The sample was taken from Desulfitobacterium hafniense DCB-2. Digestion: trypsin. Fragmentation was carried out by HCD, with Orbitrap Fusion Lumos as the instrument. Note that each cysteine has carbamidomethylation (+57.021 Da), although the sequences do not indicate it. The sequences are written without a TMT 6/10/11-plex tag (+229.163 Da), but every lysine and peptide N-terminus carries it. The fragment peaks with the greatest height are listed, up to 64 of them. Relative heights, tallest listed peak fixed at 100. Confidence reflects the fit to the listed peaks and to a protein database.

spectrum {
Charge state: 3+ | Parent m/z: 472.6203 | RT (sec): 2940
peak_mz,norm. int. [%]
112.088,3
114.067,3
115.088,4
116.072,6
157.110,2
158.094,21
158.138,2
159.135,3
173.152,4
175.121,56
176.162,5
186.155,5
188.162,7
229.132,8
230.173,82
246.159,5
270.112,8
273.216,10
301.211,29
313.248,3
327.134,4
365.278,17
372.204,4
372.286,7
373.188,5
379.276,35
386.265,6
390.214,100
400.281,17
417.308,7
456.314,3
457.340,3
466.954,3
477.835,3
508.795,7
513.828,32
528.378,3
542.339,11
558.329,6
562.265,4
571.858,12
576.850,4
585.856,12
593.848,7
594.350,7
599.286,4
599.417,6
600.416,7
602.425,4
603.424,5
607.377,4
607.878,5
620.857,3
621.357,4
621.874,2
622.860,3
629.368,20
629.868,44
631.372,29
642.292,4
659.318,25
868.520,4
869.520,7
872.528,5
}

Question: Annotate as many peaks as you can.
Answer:
  390.214 y4
  230.173 cleaved tag
  175.121 y1
  379.276 b3 2+
  513.828 b6 2+
  301.211 b1
  659.318 y7
  158.094 y1-NH3
  400.281 b2
  585.856 b8 2+
  542.339 b7 2+
  273.216 a1
  229.132 y2-NH3
  270.112 internal PGD
  372.286 a2
  508.795 y8 2+
  558.329 y9 2+
  373.188 y4-NH3
  246.159 y2
  372.204 y4-H2O
  576.850 b8-H2O 2+
  642.292 y7-NH3
  327.134 internal PGDG
  562.265 y6
  456.314 b5 2+
  112.088 imm(R-NH3)
  457.340 internal VK
  157.110 y1-H2O

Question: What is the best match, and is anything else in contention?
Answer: AVKPGDGSAR [99%]

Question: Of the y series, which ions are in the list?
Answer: y1, y2, y4, y6, y7, y8 and y9.

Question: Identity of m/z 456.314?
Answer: That's b5 2+ at m/z 456.314, in other words the first 5 residues (AVKPG), charge 2+.